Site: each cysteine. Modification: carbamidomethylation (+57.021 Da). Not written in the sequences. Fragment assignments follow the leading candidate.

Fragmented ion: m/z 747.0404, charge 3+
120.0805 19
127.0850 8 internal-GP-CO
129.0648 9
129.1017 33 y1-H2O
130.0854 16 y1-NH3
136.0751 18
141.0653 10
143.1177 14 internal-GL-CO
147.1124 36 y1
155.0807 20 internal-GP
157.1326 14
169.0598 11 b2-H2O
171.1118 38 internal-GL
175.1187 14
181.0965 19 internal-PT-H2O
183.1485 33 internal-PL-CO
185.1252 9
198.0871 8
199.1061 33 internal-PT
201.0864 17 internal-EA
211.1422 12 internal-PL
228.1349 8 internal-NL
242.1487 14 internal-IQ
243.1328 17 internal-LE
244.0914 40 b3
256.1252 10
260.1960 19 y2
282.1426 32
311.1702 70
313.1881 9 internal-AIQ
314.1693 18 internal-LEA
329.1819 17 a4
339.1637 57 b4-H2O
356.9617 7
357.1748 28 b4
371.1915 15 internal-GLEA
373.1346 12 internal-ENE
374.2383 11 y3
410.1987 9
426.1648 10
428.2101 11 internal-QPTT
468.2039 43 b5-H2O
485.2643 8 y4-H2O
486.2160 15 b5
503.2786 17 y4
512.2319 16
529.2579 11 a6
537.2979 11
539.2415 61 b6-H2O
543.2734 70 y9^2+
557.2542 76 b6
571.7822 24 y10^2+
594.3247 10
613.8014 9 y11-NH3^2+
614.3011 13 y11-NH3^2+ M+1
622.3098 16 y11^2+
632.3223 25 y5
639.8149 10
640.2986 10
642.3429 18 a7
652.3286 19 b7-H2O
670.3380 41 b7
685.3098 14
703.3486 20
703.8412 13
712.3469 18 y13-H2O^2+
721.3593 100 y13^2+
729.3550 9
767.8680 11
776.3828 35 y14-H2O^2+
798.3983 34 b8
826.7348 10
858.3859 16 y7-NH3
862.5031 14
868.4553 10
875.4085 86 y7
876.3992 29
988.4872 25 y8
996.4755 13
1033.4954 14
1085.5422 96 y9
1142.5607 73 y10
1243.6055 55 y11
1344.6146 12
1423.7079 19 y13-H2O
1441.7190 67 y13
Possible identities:
  EGGLEAIQPTTGPLENEENLK: 99%
Molecular formula: C95H155N25O37
Monoisotopic mass: 2238.1016 Da
Matched intensity: 78%
Bonds covered: 16 of 20
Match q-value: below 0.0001
Protein: Splicing factor U2AF 65 kDa subunit (uaf-1, P90978)
Protein positions: 24-44
Species: Caenorhabditis elegans
Residues whose order the peaks leave open: E1-G3, P9-T10, E15-N16

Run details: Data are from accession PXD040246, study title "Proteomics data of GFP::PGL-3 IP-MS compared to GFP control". The sample originates from Caenorhabditis elegans. Sample details: material: embryos; treatment: heat stress (26 °C); extract: GFP-Trap immunoprecipitation. Proteins were digested with trypsin. Run on Orbitrap Exploris 480, fragmented with HCD.